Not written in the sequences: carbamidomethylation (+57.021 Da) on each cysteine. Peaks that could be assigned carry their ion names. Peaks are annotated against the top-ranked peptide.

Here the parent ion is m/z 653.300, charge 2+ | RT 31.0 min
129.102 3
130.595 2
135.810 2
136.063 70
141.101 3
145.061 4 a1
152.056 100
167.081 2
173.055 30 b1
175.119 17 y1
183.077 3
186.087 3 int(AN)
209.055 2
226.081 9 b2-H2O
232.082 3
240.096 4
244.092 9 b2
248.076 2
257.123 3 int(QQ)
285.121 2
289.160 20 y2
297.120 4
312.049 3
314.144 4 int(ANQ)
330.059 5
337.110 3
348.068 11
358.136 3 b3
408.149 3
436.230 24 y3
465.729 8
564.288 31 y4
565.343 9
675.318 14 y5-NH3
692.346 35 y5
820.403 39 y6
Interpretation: (+43.01)-EANQQQQFNR (probable, 90%)
Theoretical neutral mass: 1304.5858 Da
Cleavages seen: 9 of 9
Source protein: Spectrin alpha chain, non-erythrocytic 1 (SPTAN1, Q13813)
Taxon: Homo sapiens
Measured neutral mass: 1304.585 Da
Order taken from the database: none

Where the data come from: Sample species: Homo sapiens. Conditions of this sample: material: cancer cell line. The digest was prepared with trypsin. Mass spectrometer: Q Exactive Plus.